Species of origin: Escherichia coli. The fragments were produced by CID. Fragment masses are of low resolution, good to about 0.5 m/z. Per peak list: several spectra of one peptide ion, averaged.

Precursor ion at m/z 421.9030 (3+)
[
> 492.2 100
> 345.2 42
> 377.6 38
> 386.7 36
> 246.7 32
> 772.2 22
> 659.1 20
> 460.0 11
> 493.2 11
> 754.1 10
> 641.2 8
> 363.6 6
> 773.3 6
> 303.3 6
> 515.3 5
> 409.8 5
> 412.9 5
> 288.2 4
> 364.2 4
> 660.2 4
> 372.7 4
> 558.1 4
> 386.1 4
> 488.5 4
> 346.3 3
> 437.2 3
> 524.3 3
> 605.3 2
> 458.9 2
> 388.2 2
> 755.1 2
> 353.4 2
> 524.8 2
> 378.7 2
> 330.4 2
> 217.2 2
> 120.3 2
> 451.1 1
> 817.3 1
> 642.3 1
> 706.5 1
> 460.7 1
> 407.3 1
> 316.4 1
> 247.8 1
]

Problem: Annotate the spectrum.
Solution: [(492.2, "y4"), (345.2, "y3"), (377.6, "b7-H2O++"), (386.7, "b7++"), (246.7, "y4++"), (772.2, "b7"), (659.1, "b6"), (460.0, "b8++"), (493.2, "y4 iso1"), (754.1, "b7-H2O"), (641.2, "b6-H2O"), (773.3, "b7 iso1"), (303.3, "y5++"), (515.3, "y9-H2O++"), (288.2, "y2"), (660.2, "b6 iso1"), (558.1, "b5"), (524.3, "y9++"), (605.3, "y5"), (755.1, "b7-H2O iso1"), (642.3, "b6-H2O iso1")]

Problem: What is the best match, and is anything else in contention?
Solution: TDIVETLFGIR
Chance of being right: 99%

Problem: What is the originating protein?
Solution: Galactose/methyl galactoside import ATP-binding protein MglA (mglA, P0AAG8), residues 303 to 313.

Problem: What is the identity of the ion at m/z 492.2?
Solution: The ion y4 accounts for m/z 492.2: the last 4 residues (FGIR), charge 1+.

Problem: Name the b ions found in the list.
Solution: b5, b6, b7 and b8.